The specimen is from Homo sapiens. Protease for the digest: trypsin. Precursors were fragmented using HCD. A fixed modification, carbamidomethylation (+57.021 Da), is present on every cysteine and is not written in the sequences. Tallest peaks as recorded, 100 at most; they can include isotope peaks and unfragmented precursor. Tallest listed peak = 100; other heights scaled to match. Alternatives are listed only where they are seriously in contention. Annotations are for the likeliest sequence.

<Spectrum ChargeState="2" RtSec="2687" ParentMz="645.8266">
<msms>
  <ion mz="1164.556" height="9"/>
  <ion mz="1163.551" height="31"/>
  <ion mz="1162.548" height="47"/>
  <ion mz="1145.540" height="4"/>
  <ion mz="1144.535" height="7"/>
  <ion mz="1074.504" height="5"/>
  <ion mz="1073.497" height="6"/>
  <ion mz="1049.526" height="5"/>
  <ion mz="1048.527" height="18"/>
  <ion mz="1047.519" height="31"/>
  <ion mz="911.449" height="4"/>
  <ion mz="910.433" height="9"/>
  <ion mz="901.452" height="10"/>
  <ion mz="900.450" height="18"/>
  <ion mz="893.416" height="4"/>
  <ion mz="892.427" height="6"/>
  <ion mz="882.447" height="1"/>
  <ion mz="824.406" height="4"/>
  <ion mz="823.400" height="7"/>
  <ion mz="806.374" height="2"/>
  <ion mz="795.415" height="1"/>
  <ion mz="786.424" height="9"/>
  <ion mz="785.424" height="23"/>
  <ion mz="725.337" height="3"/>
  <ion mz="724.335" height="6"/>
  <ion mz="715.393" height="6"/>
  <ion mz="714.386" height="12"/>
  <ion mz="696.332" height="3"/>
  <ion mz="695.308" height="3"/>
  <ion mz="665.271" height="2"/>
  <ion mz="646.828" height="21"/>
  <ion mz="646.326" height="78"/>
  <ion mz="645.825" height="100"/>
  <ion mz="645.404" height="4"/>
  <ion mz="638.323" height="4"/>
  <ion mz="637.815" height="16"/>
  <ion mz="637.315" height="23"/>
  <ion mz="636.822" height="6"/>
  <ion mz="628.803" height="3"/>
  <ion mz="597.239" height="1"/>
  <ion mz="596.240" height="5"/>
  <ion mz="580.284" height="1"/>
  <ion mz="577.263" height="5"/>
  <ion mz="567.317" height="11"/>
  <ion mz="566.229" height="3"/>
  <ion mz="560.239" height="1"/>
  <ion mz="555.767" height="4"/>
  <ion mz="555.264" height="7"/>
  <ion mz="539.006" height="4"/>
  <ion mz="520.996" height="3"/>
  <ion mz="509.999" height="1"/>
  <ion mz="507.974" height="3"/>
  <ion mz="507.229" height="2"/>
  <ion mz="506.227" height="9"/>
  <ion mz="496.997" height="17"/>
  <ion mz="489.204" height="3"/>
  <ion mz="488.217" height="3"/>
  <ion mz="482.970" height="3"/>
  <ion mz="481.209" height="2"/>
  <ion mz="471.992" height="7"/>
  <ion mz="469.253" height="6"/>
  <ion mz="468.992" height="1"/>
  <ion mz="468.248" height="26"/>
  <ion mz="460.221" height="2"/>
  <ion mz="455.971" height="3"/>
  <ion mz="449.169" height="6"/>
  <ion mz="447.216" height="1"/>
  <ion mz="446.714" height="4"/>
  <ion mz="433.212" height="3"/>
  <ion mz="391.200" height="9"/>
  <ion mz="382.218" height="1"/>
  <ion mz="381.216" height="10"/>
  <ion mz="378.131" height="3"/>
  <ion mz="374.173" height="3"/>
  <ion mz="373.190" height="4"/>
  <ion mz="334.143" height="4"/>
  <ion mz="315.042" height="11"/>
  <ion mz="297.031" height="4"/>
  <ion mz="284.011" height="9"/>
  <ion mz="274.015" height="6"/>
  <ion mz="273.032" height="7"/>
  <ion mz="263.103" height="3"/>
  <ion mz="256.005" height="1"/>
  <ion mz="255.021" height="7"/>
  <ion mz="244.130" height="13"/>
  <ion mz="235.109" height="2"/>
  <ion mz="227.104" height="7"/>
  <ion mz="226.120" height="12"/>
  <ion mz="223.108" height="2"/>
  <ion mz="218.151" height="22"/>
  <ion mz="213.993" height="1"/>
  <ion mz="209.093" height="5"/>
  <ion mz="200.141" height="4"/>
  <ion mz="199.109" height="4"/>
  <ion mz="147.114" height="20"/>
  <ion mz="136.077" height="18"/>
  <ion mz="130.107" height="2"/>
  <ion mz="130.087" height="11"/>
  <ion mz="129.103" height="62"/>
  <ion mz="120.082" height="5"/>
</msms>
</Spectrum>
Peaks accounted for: imm. F 120.082, y1-18 129.103, y1-17 130.087, y1-18 M+1 130.107, imm. Y 136.077, y1 147.114, y2-18 200.141, y2 218.151, b2-18 226.120, b2-17 227.104, int. YA 235.109, b2 244.130, int. DF 263.103, int. FDA 334.143, b3-18 373.190, b3-17 374.173, int. DFD 378.131, y3 381.216, y3 M+1 382.218, b3 391.200, int. DAFV 433.212, b8-18^2 446.714, b8-18^2 M+1 447.216, int. DFDA 449.169, y4 468.248, y4 M+1 469.253, int. FDAF 481.209, b4-18 488.217, b4-17 489.204, b4 506.227, b4 M+1 507.229, b5-17 560.239, y5 567.317, b5 577.263, precursor-18^2 636.822, precursor-17^2 637.315, precursor-17^2 M+1 637.815, precursor^2 645.825, precursor^2 M+1 646.326, precursor^2 M+2 646.828, y6 714.386, y6 M+1 715.393, b6 724.335, b6 M+1 725.337, y7 785.424, y7 M+1 786.424, b7-17 806.374, b7 823.400, b7 M+1 824.406, y8-18 882.447, b8-18 892.427, b8-17 893.416, y8 900.450, y8 M+1 901.452, b8 910.433, y9 1047.519, y9 M+1 1048.527, y9 M+2 1049.526, b9 1073.497, b9 M+1 1074.504, b10 1144.535, b10 M+1 1145.540, y10 1162.548, y10 M+1 1163.551, y10 M+2 1164.556
Ranked matches:
1) KDFDAFVSYAK [confident]
Modifications: none; Formula: C61H87N13O18; Calculated mass: 1289.6292 Da; Intensity explained: 85%; From protein: Interleukin-18 receptor accessory protein (IL18RAP, O95256); Protein's organism: Homo sapiens; Order not fixed by the main ion series: none